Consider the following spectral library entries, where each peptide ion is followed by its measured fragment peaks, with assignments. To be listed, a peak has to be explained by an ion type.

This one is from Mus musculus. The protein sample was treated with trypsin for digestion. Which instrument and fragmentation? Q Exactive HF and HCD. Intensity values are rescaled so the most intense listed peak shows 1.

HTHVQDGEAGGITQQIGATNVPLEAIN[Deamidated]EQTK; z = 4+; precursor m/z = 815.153
129.102/0.19 (y1-18)
130.086/0.08 (y1-17)
147.112/0.17 (y1)
183.148/0.42 (PL-28 internal)
201.086/0.09 (EA internal)
211.143/0.29 (PL internal)
212.102/0.18 (TQ-18 internal)
216.097/0.13 (TN internal)
230.113/0.23 (TQ internal)
239.114/0.12 (b2)
245.076/0.08 (N[Deamidated]E internal)
248.160/0.10 (y2)
340.187/0.26 (PLE internal)
358.169/0.11 (TQQ internal)
376.219/0.09 (y3)
411.223/0.24 (PLEA internal)
452.696/0.20 (b8^2+)
457.236/0.10 (b4-18)
475.240/0.10 (b4)
488.216/0.13 (b9^2+)
505.260/0.31 (y4)
516.731/0.11 (b10^2+)
545.237/0.36 (b11^2+)
572.297/0.28 (y10^2+)
601.779/0.14 (b12^2+)
603.296/0.12 (b5)
620.286/0.74 (y5)
643.299/0.12 (b13-18^2+)
652.306/0.13 (b13^2+)
716.334/0.12 (b14^2+)
718.327/0.12 (b6)
733.372/0.35 (y6)
780.363/0.36 (b15^2+)
804.407/0.36 (y7)
836.899/0.21 (b16^2+)
865.413/0.09 (b17^2+)
900.934/0.10 (b18^2+)
904.391/0.16 (b8)
915.440/0.09 (y8-18)
933.443/0.46 (y8)
975.422/0.17 (b9)
1008.473/0.10 (b20^2+)
1032.450/0.09 (b10)
1046.538/0.17 (y9)
1089.469/0.27 (b11)
1143.585/1.00 (y10)
1202.550/0.20 (b12)
Probability correct: 99%

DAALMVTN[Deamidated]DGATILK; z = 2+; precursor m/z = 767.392
129.102/0.20 (y1-18)
130.086/0.10 (y1-17)
147.112/0.13 (y1)
157.133/0.05 (AL-28 internal)
159.076/0.21 (a2)
173.128/0.06 (VT-28 internal)
185.128/0.06 (AL internal)
187.071/0.63 (b2)
187.144/0.02 (TI-28 internal)
201.123/0.08 (VT internal)
215.138/0.06 (TI internal)
217.136/0.07 (LM-28 internal)
230.114/0.03 (a3)
244.091/0.02 (DGA internal)
245.132/0.09 (LM internal)
258.108/1.00 (b3)
260.197/0.10 (y2)
343.196/0.07 (a4)
371.192/0.35 (b4)
373.280/0.05 (y3)
474.327/0.08 (y4)
502.231/0.09 (b5)
602.386/0.12 (y6)
717.411/0.10 (y7)
832.444/0.10 (y8)
933.488/0.29 (y9)
1032.557/0.25 (y10)
1163.601/0.24 (y11)
Probability correct: 99%

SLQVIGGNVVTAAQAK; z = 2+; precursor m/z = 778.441
129.102/0.30 (y1-18)
147.112/0.22 (y1)
173.128/0.53 (a2)
183.110/0.09 (b2-18)
200.138/0.24 (y2-18)
201.122/0.42 (b2)
218.149/0.10 (y2)
228.134/0.11 (QV internal)
329.181/1.00 (b3)
346.209/0.08 (y3)
410.242/0.05 (b4-18)
417.244/0.08 (y4)
428.249/0.38 (b4)
488.279/0.10 (y5)
589.323/0.25 (y6)
688.394/0.11 (y7)
958.525/0.11 (y10)
1015.552/0.55 (y11)
1128.632/0.47 (y12)
1227.694/0.06 (y13)
Probability correct: 99%

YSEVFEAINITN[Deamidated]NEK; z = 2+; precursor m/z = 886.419
120.081/0.40 (immonium F)
129.102/0.32 (y1-18)
130.086/0.16 (y1-17)
136.075/1.00 (immonium Y)
147.113/0.27 (y1)
199.071/0.19 (SE-18 internal)
200.139/0.39 (IN-28 internal)
201.123/0.27 (EV-28 internal)
217.081/0.24 (SE internal)
219.149/0.06 (VF-28 internal)
223.106/0.24 (a2)
228.134/0.23 (IN internal)
229.118/0.17 (EV internal)
233.092/0.72 (b2-18)
247.144/0.06 (VF internal)
251.102/0.32 (b2)
258.145/0.14 (y2-18)
276.156/0.12 (y2)
277.117/0.24 (FE internal)
298.139/0.11 (SEV-18 internal)
316.150/0.25 (SEV internal)
331.124/0.10 (TN[Deamidated]N internal)
348.154/0.21 (FEA internal)
362.133/0.94 (b3-18)
373.170/0.12 (y3-17)
376.186/0.05 (EVF internal)
380.145/0.54 (b3)
390.197/0.60 (y3)
451.220/0.13 (a4)
460.165/0.05 (TN[Deamidated]NE internal)
479.214/0.05 (b4)
505.223/0.63 (y4)
588.260/0.11 (y5-18)
589.249/0.07 (y5-17)
606.269/0.71 (y5)
719.353/0.17 (y6)
833.396/0.43 (y7)
946.484/0.26 (y8)
1017.514/0.39 (y9)
1128.534/0.05 (y10-18)
1146.561/0.30 (y10)
1293.623/0.40 (y11)
1392.683/0.07 (y12)
Probability correct: 95%